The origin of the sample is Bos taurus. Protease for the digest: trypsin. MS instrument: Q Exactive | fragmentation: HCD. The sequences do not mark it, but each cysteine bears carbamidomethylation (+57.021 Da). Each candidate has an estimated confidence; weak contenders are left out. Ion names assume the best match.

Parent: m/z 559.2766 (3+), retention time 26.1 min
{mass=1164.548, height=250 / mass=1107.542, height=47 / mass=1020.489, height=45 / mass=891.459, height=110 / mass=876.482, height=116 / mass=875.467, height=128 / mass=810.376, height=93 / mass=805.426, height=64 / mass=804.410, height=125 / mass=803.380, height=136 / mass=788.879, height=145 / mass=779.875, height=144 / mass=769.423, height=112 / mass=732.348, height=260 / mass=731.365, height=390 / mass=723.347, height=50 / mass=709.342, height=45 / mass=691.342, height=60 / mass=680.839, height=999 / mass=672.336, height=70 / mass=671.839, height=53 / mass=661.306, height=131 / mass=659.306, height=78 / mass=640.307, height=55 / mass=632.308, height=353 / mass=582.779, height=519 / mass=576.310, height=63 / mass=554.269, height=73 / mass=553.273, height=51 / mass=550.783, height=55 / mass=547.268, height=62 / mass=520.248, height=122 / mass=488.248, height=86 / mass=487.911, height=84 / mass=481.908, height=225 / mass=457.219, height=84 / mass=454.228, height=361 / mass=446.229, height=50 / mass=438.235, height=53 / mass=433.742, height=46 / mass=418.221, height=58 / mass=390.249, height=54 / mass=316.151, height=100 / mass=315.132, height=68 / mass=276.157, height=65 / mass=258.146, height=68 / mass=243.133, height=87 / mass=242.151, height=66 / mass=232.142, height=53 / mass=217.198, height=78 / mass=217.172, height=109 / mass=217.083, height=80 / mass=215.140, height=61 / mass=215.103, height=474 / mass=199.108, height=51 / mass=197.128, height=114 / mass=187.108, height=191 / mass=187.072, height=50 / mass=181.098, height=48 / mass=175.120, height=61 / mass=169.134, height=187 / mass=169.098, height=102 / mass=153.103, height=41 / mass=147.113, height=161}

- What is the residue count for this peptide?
  The peptide has 16 residues.

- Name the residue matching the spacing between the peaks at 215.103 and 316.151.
  The residue matching the gap of 101.048 is threonine (T), residue mass 101.048.

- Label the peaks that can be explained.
  y1 (147.113); PV-CO internal (169.134); TP-H2O internal (181.098); a2 (187.108); PV internal (197.128); TP internal (199.108); b2 (215.103); DT internal (217.083); y2-H2O (258.146); y2 (276.157); b3 (316.151); y8++ (446.229); y13+++ (454.228); y14+++ (487.911); y14+++ M+1 (488.248); parent-H2O+++ (553.273); y10++ (554.269); y11++ (582.779); y12++ (632.308); y13-H2O++ (671.839); y13-NH3++ (672.336); y13++ (680.839); y14++ (731.365); y15-H2O++ (779.875); y15++ (788.879); y8 (891.459); y9 (1020.489); y10 (1107.542); y11 (1164.548)

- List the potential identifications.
  VDTPVGSESGDRTVEK
P(correct): 99%